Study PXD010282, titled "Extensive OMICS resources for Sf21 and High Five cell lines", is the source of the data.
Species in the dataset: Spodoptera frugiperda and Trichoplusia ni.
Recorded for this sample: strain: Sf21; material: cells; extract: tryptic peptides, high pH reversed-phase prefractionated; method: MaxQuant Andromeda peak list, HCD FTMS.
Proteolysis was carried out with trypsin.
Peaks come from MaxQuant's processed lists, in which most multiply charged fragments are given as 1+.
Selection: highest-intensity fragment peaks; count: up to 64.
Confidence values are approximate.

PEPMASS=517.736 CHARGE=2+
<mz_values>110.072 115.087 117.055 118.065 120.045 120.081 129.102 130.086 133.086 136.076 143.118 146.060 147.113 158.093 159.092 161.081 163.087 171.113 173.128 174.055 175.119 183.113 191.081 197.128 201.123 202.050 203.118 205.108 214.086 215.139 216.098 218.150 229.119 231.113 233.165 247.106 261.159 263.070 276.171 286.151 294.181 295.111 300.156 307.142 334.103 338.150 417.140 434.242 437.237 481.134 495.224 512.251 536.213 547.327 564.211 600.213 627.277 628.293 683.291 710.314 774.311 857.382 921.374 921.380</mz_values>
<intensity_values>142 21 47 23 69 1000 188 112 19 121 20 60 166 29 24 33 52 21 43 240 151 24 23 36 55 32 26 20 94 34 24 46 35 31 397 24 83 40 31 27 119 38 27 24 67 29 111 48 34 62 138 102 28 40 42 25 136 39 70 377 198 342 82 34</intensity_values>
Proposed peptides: {"LFM(+15.99)DW(+31.99)FK": 0.90}
Modified residues: oxidation on M3 and dioxidation on W5; Matched intensity: 61%; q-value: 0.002; Neutral mass: 1033.457 Da; Order not fixed by the main ion series: none
Fragment ions: 120.081 = Imm-F | 129.102 = y1-18 | 130.086 = y1-17 | 147.113 = y1 | 159.092 = Imm-W | 233.165 = a2 | 261.159 = b2 | 263.070 = internal M(+15.99)D | 276.171 = y2-18 | 294.181 = y2 | 295.111 = internal FM(+15.99) | 334.103 = internal DW(+31.99) | 495.224 = y3-17 | 512.251 = y3 | 627.277 = y4 | 710.314 = y5-64 | 774.311 = y5 | 857.382 = y6-64 | 921.380 = y6